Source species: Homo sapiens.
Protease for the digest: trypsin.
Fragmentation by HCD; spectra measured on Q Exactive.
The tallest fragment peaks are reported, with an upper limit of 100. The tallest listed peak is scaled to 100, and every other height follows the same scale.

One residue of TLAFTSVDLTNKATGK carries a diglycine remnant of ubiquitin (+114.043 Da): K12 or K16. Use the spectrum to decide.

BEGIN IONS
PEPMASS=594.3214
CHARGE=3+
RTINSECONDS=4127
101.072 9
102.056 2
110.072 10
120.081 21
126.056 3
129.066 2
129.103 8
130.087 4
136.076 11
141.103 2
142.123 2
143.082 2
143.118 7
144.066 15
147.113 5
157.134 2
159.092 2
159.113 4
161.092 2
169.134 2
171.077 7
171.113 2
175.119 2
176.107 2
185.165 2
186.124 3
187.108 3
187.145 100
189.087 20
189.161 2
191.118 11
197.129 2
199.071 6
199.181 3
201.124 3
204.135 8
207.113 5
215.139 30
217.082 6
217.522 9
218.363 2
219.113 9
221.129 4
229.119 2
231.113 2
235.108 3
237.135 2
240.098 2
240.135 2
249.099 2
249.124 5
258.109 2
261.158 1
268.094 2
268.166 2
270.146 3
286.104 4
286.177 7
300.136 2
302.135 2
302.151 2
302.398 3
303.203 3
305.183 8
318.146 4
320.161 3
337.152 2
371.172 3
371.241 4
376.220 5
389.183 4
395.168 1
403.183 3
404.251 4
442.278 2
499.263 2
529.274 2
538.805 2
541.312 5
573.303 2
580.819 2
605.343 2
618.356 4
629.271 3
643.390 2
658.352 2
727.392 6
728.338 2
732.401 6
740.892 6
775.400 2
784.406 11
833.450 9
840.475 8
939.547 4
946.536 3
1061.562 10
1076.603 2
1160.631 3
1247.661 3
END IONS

For y2 at 204.135, y3 at 305.183 and y4 at 376.220, K12 gives a match and placement on K16 gives none. The modified site is K12, giving TLAFTSVDLTNK(gg)ATGK.

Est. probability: 0.99
Assignments:
mz,ion
120.08,F immonium
129.10,y1-H2O
130.09,y1-NH3
147.11,y1
161.09,internal-TS-CO
171.08,internal-TS-H2O
186.12,y2-H2O
187.11,y2-NH3
187.15,a2
189.09,internal-TS
191.12,internal-AF-CO
197.13,b2-H2O
201.12,internal-DL-CO
204.14,y2
215.14,b2
219.11,internal-AF
221.13,internal-FT-CO
229.12,internal-DL
231.11,internal-FT-H2O
249.12,internal-FT
268.17,b3-H2O
286.18,b3
302.14,internal-SVD
302.15,internal-AFT-H2O
305.18,y3
320.16,internal-AFT
376.22,y4
403.18,internal-TSVD
499.26,y13^3+
529.27,internal-TNK(gg)A
580.82,y10^2+
618.36,y5
732.40,y6
775.40,y14-NH3^2+
833.45,y7
946.54,y8
1061.56,y9
1160.63,y10
1247.66,y11